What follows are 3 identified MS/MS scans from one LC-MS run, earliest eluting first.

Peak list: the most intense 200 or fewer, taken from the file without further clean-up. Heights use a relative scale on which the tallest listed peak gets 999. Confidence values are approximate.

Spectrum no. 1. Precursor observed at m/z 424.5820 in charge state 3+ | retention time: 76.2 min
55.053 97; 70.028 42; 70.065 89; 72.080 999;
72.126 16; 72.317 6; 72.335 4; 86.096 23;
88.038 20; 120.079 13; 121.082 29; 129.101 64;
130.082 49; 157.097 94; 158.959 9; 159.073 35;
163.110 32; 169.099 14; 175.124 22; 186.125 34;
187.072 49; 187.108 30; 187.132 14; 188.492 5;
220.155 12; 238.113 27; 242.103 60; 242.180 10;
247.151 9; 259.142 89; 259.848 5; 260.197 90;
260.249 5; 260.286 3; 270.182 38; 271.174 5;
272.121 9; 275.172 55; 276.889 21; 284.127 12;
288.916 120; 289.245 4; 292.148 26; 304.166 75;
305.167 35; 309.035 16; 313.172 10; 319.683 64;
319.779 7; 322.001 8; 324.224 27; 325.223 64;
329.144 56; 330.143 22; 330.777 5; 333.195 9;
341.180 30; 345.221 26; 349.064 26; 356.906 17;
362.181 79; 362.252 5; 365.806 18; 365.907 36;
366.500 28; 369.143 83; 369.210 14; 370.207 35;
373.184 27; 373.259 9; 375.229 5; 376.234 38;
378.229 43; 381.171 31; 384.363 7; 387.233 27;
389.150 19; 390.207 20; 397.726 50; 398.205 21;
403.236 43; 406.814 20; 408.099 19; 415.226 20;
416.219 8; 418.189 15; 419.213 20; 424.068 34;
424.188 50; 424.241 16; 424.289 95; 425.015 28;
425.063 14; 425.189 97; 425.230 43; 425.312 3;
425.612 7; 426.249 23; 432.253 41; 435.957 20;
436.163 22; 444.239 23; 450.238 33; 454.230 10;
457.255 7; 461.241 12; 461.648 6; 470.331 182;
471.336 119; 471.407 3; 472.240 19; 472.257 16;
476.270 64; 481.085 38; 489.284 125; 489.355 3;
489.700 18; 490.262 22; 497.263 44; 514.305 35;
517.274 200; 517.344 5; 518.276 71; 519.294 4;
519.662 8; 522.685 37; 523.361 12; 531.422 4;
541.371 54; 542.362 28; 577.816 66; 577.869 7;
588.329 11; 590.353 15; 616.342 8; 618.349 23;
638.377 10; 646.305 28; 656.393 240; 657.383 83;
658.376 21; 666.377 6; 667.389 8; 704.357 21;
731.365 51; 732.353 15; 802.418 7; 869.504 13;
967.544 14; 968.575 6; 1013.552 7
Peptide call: VGFVGGVDAPLIK (prob. 99%)
Monoisotopic mass: 1270.7285 Da; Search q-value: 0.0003; Species: Haloferax mediterranei
Ion assignments: 70.065 Imm-P, 72.080 Imm-V, 86.096 Imm-L/I, 88.038 Imm-D, 120.079 Imm-F, 129.101 a2, 157.097 b2, 187.072 int DA, 260.197 y2, 272.121 int GVD, 304.166 b3, 305.167 b3 M+1, 324.224 int PLI, 329.144 int GGVD, 378.229 y7++, 403.236 b4, 426.249 y9-H2O++, 470.331 y4, 471.336 y4 M+1, 476.270 y10-NH3++, 517.274 b6, 518.276 b6 M+1, 541.371 y5, 616.342 b7, 638.377 y6-H2O, 656.393 y6, 731.365 b8, 802.418 b9, 869.504 y9, 968.575 y10

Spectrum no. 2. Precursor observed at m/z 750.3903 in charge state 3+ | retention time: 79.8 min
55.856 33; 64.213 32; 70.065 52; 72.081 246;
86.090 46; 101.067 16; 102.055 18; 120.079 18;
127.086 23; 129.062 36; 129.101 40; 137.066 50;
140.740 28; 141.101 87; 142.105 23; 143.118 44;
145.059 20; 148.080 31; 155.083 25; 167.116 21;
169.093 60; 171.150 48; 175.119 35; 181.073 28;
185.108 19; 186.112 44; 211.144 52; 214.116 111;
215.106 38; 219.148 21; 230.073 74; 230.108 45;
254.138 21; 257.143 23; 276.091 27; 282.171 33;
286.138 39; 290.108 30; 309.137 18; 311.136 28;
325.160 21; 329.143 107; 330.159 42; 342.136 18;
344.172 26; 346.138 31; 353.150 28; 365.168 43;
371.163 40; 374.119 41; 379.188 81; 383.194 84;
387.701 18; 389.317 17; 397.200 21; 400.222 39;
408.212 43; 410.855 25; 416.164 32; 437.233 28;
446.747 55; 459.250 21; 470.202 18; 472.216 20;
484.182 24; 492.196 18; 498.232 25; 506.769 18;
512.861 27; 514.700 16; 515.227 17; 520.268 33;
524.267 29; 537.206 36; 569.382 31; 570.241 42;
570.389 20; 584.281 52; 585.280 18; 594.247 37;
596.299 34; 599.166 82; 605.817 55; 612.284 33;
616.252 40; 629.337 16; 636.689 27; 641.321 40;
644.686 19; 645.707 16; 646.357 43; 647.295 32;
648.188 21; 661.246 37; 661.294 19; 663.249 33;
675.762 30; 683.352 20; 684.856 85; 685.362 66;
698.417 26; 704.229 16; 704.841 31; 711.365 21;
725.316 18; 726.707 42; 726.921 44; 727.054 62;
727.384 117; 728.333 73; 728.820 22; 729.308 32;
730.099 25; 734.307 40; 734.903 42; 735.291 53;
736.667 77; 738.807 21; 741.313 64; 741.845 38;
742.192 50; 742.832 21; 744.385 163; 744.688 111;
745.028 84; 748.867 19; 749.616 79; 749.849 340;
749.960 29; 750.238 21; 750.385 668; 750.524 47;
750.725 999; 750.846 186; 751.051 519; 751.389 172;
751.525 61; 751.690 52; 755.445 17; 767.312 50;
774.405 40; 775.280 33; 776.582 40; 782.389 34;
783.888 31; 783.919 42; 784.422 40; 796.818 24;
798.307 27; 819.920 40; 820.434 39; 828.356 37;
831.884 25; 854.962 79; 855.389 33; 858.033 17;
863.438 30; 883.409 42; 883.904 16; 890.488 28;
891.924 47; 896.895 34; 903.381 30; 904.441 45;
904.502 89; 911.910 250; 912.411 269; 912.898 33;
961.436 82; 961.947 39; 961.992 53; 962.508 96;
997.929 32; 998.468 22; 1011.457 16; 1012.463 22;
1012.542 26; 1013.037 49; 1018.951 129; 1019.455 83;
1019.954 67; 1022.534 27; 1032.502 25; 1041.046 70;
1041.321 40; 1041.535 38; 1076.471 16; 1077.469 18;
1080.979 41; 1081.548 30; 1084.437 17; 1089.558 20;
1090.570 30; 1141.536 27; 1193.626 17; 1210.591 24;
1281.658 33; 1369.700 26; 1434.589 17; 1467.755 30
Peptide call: APGTDVAAVVSAGNFHGEPLALR (prob. 99%)
Monoisotopic mass: 2248.1600 Da; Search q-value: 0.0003; Species: Haloferax mediterranei
Ion assignments: 70.065 Imm-P, 72.081 Imm-V, 102.055 Imm-E, 120.079 Imm-F, 141.101 a2, 142.105 a2 M+1, 175.119 y1, 286.138 int DVA, 446.747 y8++, 569.382 y5, 570.389 y5 M+1, 605.817 y11++, 612.284 b7, 684.856 y13++, 685.362 y13++ M+1, 698.417 y6, 726.707 y22+++, 744.385 precursor-H2O+++, 755.445 y7, 782.389 b9, 783.919 y15++, 784.422 y15++ M+1, 831.884 b18-H2O++, 854.962 y17++, 904.502 y18++, 961.992 y19++, 1012.542 y20++, 1013.037 y20++ M+1, 1022.534 y9-NH3, 1041.046 y21++, 1089.558 y22++, 1210.591 b14, 1281.658 y12, 1467.755 y14

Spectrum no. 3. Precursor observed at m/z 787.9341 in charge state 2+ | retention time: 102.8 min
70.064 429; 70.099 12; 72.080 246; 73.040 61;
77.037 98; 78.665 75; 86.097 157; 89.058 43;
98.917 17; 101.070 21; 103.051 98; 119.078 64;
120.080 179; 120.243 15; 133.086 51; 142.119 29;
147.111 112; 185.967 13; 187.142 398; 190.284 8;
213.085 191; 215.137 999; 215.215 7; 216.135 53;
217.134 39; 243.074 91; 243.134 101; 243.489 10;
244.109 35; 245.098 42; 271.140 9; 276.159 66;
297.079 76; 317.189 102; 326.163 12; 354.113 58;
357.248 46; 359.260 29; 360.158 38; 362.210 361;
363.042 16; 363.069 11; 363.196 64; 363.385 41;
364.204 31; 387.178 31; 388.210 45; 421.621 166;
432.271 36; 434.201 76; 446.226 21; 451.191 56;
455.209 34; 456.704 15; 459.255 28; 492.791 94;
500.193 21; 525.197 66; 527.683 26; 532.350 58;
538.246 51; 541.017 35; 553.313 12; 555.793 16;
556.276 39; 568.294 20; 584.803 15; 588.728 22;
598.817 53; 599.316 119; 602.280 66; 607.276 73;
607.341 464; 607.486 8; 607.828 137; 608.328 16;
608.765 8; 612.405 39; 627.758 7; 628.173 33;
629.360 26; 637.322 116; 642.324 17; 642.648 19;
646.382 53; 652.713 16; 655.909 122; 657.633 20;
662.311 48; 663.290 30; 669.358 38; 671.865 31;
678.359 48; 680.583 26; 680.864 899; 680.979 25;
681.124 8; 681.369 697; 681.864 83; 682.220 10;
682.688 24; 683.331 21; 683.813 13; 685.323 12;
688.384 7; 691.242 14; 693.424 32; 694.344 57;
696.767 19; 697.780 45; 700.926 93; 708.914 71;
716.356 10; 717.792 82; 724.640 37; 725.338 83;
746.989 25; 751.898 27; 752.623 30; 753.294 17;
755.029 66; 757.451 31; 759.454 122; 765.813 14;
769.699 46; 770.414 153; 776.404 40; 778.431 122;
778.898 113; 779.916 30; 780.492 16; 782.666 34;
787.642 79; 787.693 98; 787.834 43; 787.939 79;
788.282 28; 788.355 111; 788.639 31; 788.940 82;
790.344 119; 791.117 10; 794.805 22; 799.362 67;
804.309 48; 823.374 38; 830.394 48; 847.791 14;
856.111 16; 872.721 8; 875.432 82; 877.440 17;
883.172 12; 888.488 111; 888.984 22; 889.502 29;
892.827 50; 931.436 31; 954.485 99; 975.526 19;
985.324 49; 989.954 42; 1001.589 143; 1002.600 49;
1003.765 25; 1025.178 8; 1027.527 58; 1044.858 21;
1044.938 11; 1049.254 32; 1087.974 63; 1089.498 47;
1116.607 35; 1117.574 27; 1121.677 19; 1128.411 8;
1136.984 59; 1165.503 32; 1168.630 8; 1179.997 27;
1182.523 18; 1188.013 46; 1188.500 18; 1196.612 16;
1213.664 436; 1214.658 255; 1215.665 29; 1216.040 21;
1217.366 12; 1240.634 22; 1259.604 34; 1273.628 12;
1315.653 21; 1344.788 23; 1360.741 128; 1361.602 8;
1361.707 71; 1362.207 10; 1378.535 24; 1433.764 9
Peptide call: TIFPDLEIDTLGLK (prob. 99%)
Monoisotopic mass: 1573.8603 Da; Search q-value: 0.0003
Ion assignments: 70.064 Imm-P, 86.097 Imm-L/I, 120.080 Imm-F, 147.111 y1, 187.142 a2, 213.085 int PD, 215.137 b2, 243.134 int LE, 362.210 b3, 455.209 int PDLE, 459.255 b4, 492.791 y9-NH3++, 556.276 b5-H2O, 568.294 int PDLEI, 598.817 y11-NH3++, 607.341 y11++, 646.382 y6, 669.358 b6-H2O, 671.865 y12-H2O++, 680.864 y12++, 681.369 y12++ M+1, 759.454 y7, 787.939 precursor++, 888.488 y8, 1001.589 y9, 1002.600 y9 M+1, 1116.607 y10, 1196.612 y11-NH3, 1213.664 y11, 1214.658 y11 M+1, 1215.665 y11 M+2, 1240.634 b11-H2O, 1315.653 b12, 1360.741 y12

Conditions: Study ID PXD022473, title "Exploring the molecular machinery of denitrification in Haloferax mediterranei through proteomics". Derived from Haloferax mediterranei ATCC 33500. The study characterises the membrane proteome of the haloarchaeon Haloferax mediterranei grown anaerobically with nitrate (denitrifying conditions). Membranes were solubilised with Triton X-100 into micelles, which were enriched for denitrification enzymes by two anion-exchange chromatography steps, and the crude extract and eluates were analysed by LC-MS/MS. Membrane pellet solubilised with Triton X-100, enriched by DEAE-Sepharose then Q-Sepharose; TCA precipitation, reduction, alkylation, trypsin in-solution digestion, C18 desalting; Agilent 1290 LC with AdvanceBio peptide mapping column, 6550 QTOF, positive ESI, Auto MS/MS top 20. The sample: strain: R-4 (ATCC 33500); material: membrane fraction (detergent micelles); genotype: wild type; treatment: anaerobic with 50 mM nitrate (denitrifying); time: 6 days anaerobic incubation; medium: 20% salt water with 0.5% yeast extract; extract: Triton X-100 solubilised membrane proteins; method: reversed-phase peptide LC, positive ESI QTOF, Auto MS/MS. Proteins were digested with trypsin. Method used for fragmentation: CID.